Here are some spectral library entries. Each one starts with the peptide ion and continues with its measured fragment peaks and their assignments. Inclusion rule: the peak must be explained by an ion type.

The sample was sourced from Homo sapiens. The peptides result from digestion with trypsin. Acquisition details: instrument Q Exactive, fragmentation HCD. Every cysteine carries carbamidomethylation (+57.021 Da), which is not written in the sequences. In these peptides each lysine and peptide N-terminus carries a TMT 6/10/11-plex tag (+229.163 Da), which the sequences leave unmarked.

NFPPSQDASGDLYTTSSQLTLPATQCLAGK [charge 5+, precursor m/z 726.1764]
101.071	0.12 <immonium Q>
120.081	0.12 <immonium F>
133.043	0.06 <immonium C(cam)>
136.076	0.22 <immonium Y>
141.102	0.07 <internal-PA-CO>
169.097	0.10 <internal-PA>
216.098	0.05 <internal-SQ>
230.114	0.06 <internal-TQ>
230.170	0.30 <cleaved tag>
244.094	0.05 <internal-QD>
252.135	0.08 <internal-PAT-H2O>
260.088	0.07 <internal-SGD>
270.144	0.08 <internal-PAT>
343.197	0.06 <internal-QLT>
344.214	0.21 <b1>
376.276	0.28 <y1>
398.204	0.08 <internal-PATQ>
428.182	0.05 <internal-PSQD>
433.298	0.66 <y2>
463.288	0.14 <a2>
491.283	1.00 <b2>
504.335	0.79 <y3>
525.232	0.14 <internal-PPSQD>
558.236	0.05 <internal-PATQC>
587.828	0.13 <y9 2+>
588.334	0.21 <b3>
617.419	0.26 <y4>
754.410	0.08 <b5-H2O>
772.422	0.18 <b5>
777.450	0.22 <y5>
888.484	0.05 <y6-NH3>
900.479	0.10 <b6>
905.511	0.05 <y6>
1006.560	0.05 <y7>
1015.506	0.09 <b7>
1086.546	0.04 <b8>
1174.645	0.10 <y9>
1345.628	0.07 <b11>
Match confidence: 0.99

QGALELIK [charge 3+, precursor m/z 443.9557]
101.071	0.06 <immonium Q>
102.055	0.21 <immonium E>
215.139	0.02 <internal-LE-CO>
230.170	0.61 <cleaved tag>
243.134	0.02 <internal-LE>
330.234	0.02 <a1>
358.230	0.14 <b1>
359.246	0.02 <y1-NH3>
376.276	1.00 <y1>
415.250	0.30 <b2>
458.292	0.23 <a3>
486.288	0.63 <b3>
489.360	0.49 <y2>
571.378	0.09 <a4>
584.430	0.02 <y3-H2O>
599.372	0.37 <b4>
602.446	0.13 <y3>
700.420	0.10 <a5>
713.474	0.02 <y4-H2O>
728.414	0.48 <b5>
Match confidence: 0.99

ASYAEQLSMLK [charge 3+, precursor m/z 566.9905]
101.072	0.31 <immonium Q>
102.055	0.30 <immonium E>
104.053	0.14 <immonium M>
136.076	0.33 <immonium Y>
230.171	0.92 <cleaved tag>
273.213	0.08 <a1>
301.210	0.20 <b1>
376.277	1.00 <y1>
388.240	0.23 <b2>
489.361	0.71 <y2>
523.308	0.14 <a3>
551.305	0.65 <b3>
594.348	0.12 <a4>
620.403	0.27 <y3>
622.340	0.79 <b4>
707.434	0.54 <y4>
751.384	0.62 <b5>
820.521	0.08 <y5>
851.452	0.09 <a6>
879.443	0.38 <b6>
Match confidence: 0.99

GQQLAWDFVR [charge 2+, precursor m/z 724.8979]
101.072	0.06 <immonium Q>
120.081	0.32 <immonium F>
158.092	0.05 <y1-NH3>
159.091	0.13 <immonium W>
175.119	0.25 <y1>
230.170	1.00 <cleaved tag>
287.192	0.09 <b1>
415.250	0.05 <b2>
421.256	0.24 <y3>
515.311	0.04 <a3>
543.309	0.15 <b3>
656.394	0.10 <b4>
727.431	0.15 <b5>
793.399	0.04 <y6>
1028.537	0.17 <b7>
1175.602	0.04 <b8>
Match confidence: 0.99

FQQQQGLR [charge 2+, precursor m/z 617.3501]
101.071	0.09 <immonium Q>
112.087	0.07 <immonium R-NH3>
120.081	0.05 <immonium F>
158.092	0.11 <y1-NH3>
175.119	0.29 <y1>
230.170	1.00 <cleaved tag>
271.175	0.02 <y2-NH3>
345.224	0.02 <y3>
349.243	0.06 <a1>
377.238	0.13 <b1>
505.298	0.15 <b2>
605.359	0.04 <a3>
633.356	0.12 <b3>
729.400	0.06 <y6>
733.418	0.03 <a4>
761.412	0.12 <b4>
857.460	0.11 <y7>
889.474	0.07 <b5>
946.490	0.11 <b6>
1059.571	0.07 <b7>
Match confidence: 0.99

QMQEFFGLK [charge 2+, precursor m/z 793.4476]
101.071	0.04 <immonium Q>
120.081	0.32 <immonium F>
230.171	1.00 <cleaved tag>
330.237	0.05 <a1>
358.230	0.10 <b1>
376.277	0.40 <y1>
489.276	0.05 <b2>
489.360	0.07 <y2>
546.387	0.06 <y3>
617.326	0.05 <b3>
693.452	0.06 <y4>
746.368	0.09 <b4>
840.527	0.05 <y5>
893.444	0.06 <b5>
1040.507	0.04 <b6>
1228.639	0.04 <y8>
Match confidence: 0.99